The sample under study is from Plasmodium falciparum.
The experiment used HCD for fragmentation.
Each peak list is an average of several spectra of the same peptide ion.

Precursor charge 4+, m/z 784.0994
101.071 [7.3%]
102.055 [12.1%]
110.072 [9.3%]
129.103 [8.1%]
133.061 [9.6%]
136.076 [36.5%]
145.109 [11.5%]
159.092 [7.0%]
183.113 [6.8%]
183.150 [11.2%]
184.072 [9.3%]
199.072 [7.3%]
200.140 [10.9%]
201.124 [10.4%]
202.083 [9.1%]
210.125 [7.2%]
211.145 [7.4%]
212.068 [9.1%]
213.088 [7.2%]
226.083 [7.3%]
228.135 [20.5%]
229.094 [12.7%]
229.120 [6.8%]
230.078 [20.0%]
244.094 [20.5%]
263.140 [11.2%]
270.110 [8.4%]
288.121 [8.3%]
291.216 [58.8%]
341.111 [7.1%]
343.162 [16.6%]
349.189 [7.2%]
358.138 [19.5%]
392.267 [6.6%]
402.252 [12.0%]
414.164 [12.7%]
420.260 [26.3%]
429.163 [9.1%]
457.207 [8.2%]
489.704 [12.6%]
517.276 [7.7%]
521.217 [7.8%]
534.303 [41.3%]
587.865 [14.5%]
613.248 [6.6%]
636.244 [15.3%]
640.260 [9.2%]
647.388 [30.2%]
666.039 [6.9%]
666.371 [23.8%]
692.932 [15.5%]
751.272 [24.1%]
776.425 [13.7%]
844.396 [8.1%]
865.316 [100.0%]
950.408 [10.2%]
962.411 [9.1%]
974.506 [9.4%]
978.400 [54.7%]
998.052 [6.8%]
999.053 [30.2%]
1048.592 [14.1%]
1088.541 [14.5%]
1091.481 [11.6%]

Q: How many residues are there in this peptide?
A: Its length is 24 residues.

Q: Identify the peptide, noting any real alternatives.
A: [iTRAQ4plex]-ESC[Carbamidomethyl]DDNILNDQVATDLNS[Phospho]EELNEK[iTRAQ4plex] (strong)

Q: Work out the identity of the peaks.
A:
ion	m/z
y1+	291.216
y2+	420.260
y3+	534.303
y4+	647.388
y5+	776.425
b3+	521.217
b4+	636.244
b5+	751.272
b6+	865.316
b7+	978.400
b8+	1091.481
y2-H2O+	402.252
y3-NH3+	517.276
y8-H3PO4+	1088.541
a7+	950.408
int NI-CO	200.140
int DL-CO	201.124
int DN-CO	202.083
int NI	228.135
int DL	229.120
int DN	230.078
int DQ	244.094
int ATD-H2O	270.110
int ATD	288.121
int DNI	343.162
int NDQ	358.138
int NDQV	457.207
imm. Q	101.071
imm. E	102.055
cleaved tag	145.109

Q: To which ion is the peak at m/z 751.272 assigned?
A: You are looking at b5+ at m/z 751.272, which corresponds to the first 5 residues (ESCDD), charge 1+.

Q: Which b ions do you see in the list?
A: b3, b4, b5, b6, b7 and b8.